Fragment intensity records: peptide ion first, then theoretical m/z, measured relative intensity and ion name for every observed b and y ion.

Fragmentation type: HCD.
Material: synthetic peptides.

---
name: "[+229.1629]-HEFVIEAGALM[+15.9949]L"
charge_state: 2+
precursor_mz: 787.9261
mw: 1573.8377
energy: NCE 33
peaks:
- Mz: 279.1373
  int: 52
  ann: "y2"
- Mz: 367.2291
  int: 7
  ann: "b1"
- Mz: 392.2214
  int: 14
  ann: "y3"
- Mz: 463.2585
  int: 1
  ann: "y4"
- Mz: 492.7712
  int: 41
  ann: "b6 2+"
- Mz: 496.2717
  int: 11
  ann: "b2"
- Mz: 520.2800
  int: 2
  ann: "y5"
- Mz: 528.2898
  int: 37
  ann: "b7 2+"
- Mz: 556.8005
  int: 100
  ann: "b8 2+"
- Mz: 591.3171
  int: 2
  ann: "y6"
- Mz: 592.3191
  int: 32
  ann: "b9 2+"
- Mz: 643.3401
  int: 16
  ann: "b3"
- Mz: 648.8611
  int: 3
  ann: "b10 2+"
- Mz: 742.4086
  int: 37
  ann: "b4"
- Mz: 855.4926
  int: 23
  ann: "b5"
- Mz: 984.5352
  int: 17
  ann: "b6"
- Mz: 1055.5723
  int: 12
  ann: "b7"
- Mz: 1112.5938
  int: 14
  ann: "b8"
- Mz: 1183.6309
  int: 26
  ann: "b9"
- Mz: 1296.7150
  int: 8
  ann: "b10"

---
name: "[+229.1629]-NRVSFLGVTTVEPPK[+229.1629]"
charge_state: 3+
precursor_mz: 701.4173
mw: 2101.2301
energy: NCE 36
peaks:
- Mz: 237.1679
  int: 9
  ann: "y2 2+"
- Mz: 285.6943
  int: 26
  ann: "y3 2+"
- Mz: 343.7110
  int: 1
  ann: "b4 2+"
- Mz: 376.2757
  int: 46
  ann: "y1"
- Mz: 417.2452
  int: 2
  ann: "b5 2+"
- Mz: 473.3285
  int: 46
  ann: "y2"
- Mz: 473.7872
  int: 3
  ann: "b6 2+"
- Mz: 500.3142
  int: 1
  ann: "b2"
- Mz: 502.2979
  int: 15
  ann: "b7 2+"
- Mz: 551.8322
  int: 16
  ann: "b8 2+"
- Mz: 570.3813
  int: 71
  ann: "y3"
- Mz: 602.3560
  int: 21
  ann: "b9 2+"
- Mz: 635.3844
  int: 5
  ann: "y10 2+"
- Mz: 652.8798
  int: 29
  ann: "b10 2+"
- Mz: 686.4147
  int: 2
  ann: "b4"
- Mz: 699.4238
  int: 12
  ann: "y4"
- Mz: 702.4141
  int: 100
  ann: "b11 2+"
- Mz: 766.9354
  int: 24
  ann: "b12 2+"
- Mz: 798.4922
  int: 4
  ann: "y5"
- Mz: 815.4617
  int: 2
  ann: "b13 2+"
- Mz: 833.4831
  int: 2
  ann: "b5"
- Mz: 880.0194
  int: 4
  ann: "y14 2+"
- Mz: 899.5400
  int: 4
  ann: "y6"
- Mz: 946.5671
  int: 3
  ann: "b6"
- Mz: 1000.5876
  int: 3
  ann: "y7"
- Mz: 1003.5886
  int: 9
  ann: "b7"
- Mz: 1102.6571
  int: 6
  ann: "b8"
- Mz: 1203.7047
  int: 3
  ann: "b9"
- Mz: 1304.7524
  int: 5
  ann: "b10"
- Mz: 1403.8208
  int: 2
  ann: "b11"
- Mz: 1532.8634
  int: 7
  ann: "b12"

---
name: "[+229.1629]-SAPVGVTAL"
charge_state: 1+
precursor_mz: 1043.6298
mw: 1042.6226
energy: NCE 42
peaks:
- Mz: 132.1019
  int: 1
  ann: "y1"
- Mz: 203.1390
  int: 2
  ann: "y2"
- Mz: 317.2022
  int: 100
  ann: "b1"
- Mz: 388.2393
  int: 93
  ann: "b2"
- Mz: 485.2921
  int: 17
  ann: "b3"
- Mz: 584.3605
  int: 19
  ann: "b4"
- Mz: 641.3820
  int: 31
  ann: "b5"
- Mz: 740.4504
  int: 5
  ann: "b6"
- Mz: 841.4981
  int: 2
  ann: "b7"

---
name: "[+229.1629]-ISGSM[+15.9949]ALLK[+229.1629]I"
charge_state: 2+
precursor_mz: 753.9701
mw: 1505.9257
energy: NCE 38
peaks:
- Mz: 343.2543
  int: 100
  ann: "b1"
- Mz: 430.2863
  int: 36
  ann: "b2"
- Mz: 487.3078
  int: 15
  ann: "b3"
- Mz: 489.3598
  int: 62
  ann: "y2"
- Mz: 574.3398
  int: 23
  ann: "b4"
- Mz: 602.4438
  int: 40
  ann: "y3"
- Mz: 688.4228
  int: 15
  ann: "b9 2+"
- Mz: 715.5280
  int: 20
  ann: "y4"
- Mz: 786.5651
  int: 22
  ann: "y5"
- Mz: 792.4123
  int: 9
  ann: "b6"
- Mz: 905.4964
  int: 8
  ann: "b7"
- Mz: 933.6005
  int: 1
  ann: "y6"
- Mz: 1018.5804
  int: 6
  ann: "b8"
- Mz: 1020.6324
  int: 2
  ann: "y7"
- Mz: 1077.6539
  int: 2
  ann: "y8"
- Mz: 1164.6859
  int: 8
  ann: "y9"